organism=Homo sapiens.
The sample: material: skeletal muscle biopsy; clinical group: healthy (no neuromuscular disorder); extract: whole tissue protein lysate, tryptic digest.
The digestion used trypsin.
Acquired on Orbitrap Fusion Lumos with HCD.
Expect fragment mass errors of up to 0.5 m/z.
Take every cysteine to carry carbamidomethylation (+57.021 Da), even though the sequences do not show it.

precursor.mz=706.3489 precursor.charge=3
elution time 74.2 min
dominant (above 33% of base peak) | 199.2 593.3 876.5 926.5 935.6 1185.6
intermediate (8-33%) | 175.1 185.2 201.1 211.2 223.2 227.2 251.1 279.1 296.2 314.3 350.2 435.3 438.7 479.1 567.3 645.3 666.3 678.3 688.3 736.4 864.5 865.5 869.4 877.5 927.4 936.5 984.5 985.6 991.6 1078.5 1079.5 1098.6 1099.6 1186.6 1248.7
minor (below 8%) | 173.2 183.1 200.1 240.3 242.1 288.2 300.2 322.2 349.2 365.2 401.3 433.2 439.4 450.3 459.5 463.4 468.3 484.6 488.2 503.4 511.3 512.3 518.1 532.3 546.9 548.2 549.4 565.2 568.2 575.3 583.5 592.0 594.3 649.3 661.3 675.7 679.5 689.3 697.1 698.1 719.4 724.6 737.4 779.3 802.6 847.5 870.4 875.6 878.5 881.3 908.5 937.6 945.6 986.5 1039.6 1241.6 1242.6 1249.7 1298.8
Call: [+27.9949]-IHAENLYGISDPLVSDSMK (confidence 85%)
Molecular formula: C92H145N23O32S
Precursor mass error: +4.8 ppm
Share of listed intensity explained: 35%
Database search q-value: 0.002
Protein: Titin (TTN, Q8WZ42)
Protein's organism: Homo sapiens
Precursor neutral mass: 2116.025 Da
Residues whose order the peaks leave open: I1-H2, L6-Y7, P12-L13, S15-D16, S17-K19
Ions assigned:
m/z 183.1: y3^2
m/z 279.1: b2
m/z 322.2: a3
m/z 350.2: b3
m/z 365.2: y3
m/z 435.3: b7^2
m/z 438.7: y8^2
m/z 479.1: b4
m/z 549.4: y5-18
m/z 567.3: y5
m/z 568.2: y5 13C
m/z 575.3: b5-18
m/z 593.3: b5
m/z 594.3: b5 13C
m/z 649.3: y6-17
m/z 666.3: y6
m/z 688.3: b6-18
m/z 869.4: b7
m/z 870.4: b7 13C
m/z 876.5: y8
m/z 877.5: y8 13C
m/z 908.5: b8-18
m/z 926.5: b8
m/z 927.4: b8 13C
m/z 991.6: y9
m/z 1039.6: b9
m/z 1078.5: y10
m/z 1079.5: y10 13C
m/z 1241.6: b11
m/z 1242.6: b11 13C
m/z 1248.7: y12
m/z 1249.7: y12 13C